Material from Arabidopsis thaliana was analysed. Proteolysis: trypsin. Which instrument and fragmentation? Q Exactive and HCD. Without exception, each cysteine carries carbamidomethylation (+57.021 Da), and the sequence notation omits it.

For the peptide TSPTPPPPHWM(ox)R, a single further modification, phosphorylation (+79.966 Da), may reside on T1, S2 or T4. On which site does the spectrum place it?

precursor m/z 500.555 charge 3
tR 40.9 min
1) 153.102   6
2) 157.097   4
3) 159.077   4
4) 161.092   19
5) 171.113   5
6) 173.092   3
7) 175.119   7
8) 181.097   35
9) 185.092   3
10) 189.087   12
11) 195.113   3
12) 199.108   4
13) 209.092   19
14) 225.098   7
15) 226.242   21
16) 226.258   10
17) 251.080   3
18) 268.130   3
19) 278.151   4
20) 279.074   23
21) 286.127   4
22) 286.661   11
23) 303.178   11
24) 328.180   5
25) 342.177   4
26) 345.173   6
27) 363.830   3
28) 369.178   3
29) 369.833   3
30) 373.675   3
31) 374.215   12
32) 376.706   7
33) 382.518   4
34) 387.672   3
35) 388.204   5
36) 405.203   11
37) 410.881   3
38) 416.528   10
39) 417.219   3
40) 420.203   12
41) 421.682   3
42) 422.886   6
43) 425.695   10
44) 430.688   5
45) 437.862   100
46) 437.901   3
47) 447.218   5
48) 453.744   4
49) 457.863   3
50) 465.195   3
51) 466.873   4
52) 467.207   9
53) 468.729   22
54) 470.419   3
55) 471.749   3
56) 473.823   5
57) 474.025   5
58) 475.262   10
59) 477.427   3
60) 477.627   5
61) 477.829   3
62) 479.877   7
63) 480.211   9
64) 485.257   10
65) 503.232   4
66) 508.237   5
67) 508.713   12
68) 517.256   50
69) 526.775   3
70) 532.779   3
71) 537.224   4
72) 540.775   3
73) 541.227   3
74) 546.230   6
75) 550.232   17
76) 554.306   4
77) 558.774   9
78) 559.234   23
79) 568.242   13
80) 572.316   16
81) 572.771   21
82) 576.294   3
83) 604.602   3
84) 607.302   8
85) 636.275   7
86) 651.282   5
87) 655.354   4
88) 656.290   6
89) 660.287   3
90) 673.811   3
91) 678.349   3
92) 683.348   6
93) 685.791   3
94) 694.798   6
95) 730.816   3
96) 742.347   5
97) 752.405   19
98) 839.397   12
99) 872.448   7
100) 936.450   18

The fragment evidence, b2 at 189.087 and y10²⁺ at 656.290, agrees with T4 but not with S2. The site that agrees with b2 at 189.087 and y10²⁺ at 656.290 is T4 and not T1. The modification is placed on T4, which gives TSPT(ph)PPPPHWM(ox)R.

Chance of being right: 99%
Labelled peaks:
| m/z | ion |
|---|---|
| 175.119 | y1 |
| 508.237 | y3 |
| 742.347 | y5 |
| 839.397 | y6 |
| 420.203 | y6²⁺ |
| 936.450 | y7 |
| 468.729 | y7²⁺ |
| 517.256 | y8²⁺ |
| 656.290 | y10²⁺ |
| 437.862 | y10³⁺ |
| 466.873 | y11³⁺ |
| 189.087 | b2 |
| 678.349 | y5-CH4SO |
| 388.204 | y6-CH4SO²⁺ |
| 872.448 | y7-CH4SO |
| 485.257 | y8-CH4SO²⁺ |
| 558.774 | y9-H3PO4²⁺ |
| 607.302 | y10-H3PO4²⁺ |
| 268.130 | b3-H2O |
| 369.178 | b4-H3PO4 |
| 161.092 | a2 |